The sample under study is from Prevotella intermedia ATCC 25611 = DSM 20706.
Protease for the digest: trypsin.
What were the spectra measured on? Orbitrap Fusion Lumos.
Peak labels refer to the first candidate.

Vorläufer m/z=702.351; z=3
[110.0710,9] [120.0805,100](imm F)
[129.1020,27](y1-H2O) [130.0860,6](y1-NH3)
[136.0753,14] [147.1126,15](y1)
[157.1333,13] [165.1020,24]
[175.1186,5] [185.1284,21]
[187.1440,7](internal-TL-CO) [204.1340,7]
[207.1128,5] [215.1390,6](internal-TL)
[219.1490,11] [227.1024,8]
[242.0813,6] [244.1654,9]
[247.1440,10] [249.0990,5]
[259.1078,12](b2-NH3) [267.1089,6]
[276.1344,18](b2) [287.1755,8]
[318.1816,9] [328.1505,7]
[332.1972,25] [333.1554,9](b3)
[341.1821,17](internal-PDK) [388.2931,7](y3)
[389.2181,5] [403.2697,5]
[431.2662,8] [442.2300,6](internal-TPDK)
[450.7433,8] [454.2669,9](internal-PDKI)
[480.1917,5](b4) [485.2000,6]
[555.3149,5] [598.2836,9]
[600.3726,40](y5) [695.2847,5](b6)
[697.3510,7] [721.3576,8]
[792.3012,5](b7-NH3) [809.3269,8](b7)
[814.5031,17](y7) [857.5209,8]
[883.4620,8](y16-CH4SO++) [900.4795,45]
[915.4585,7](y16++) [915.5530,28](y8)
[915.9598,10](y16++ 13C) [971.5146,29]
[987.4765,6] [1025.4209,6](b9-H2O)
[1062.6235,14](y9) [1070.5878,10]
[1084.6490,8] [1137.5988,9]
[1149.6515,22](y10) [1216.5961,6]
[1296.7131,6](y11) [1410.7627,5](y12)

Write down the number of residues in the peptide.
18 residues in total.

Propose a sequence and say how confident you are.
FQGM[Oxidation]SQNFSFTLTPDKIK (0.99)